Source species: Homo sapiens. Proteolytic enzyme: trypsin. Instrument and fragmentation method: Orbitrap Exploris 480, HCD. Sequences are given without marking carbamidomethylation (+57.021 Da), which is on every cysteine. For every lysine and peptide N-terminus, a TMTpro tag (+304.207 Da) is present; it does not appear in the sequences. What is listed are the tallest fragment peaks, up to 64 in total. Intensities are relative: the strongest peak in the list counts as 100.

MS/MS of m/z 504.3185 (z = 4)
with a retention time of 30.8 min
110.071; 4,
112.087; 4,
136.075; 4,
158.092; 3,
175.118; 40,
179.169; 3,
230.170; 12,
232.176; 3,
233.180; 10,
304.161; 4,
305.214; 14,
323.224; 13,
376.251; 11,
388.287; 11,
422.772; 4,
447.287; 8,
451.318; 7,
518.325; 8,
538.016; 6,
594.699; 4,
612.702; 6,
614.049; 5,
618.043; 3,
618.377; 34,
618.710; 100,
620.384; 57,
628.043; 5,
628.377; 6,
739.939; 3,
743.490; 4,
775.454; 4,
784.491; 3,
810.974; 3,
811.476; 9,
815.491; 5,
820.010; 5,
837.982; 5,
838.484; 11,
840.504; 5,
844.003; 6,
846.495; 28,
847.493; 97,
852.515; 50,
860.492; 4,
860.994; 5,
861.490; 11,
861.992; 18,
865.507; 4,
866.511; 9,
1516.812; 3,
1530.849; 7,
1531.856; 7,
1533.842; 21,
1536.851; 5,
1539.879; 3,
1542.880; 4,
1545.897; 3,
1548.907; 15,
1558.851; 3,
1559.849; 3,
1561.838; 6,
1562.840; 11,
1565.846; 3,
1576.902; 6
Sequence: AAATQKKVER (good, 90%)
Chemical formula: C70[13C]21H159N19[15N]6O24 | Calculated mass: 2013.2516 Da | Mass error: -3.3 ppm | Share of listed intensity explained: 14% | Bond coverage: 6 of 9 | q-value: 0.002 | Protein: Fibrinogen beta chain (FGB, P02675) | Location: 78-87 | Observed mass: 2013.245 Da
Fragment matches:
  112.09 Imm-R-NH3
  158.09 y1-NH3
  175.12 y1
  304.16 y2
  305.21 intact tag
  376.25 b1
  447.29 b2
  518.33 b3
  538.02 b7+++
  614.05 b9+++
  784.49 y8++
  820.01 y9++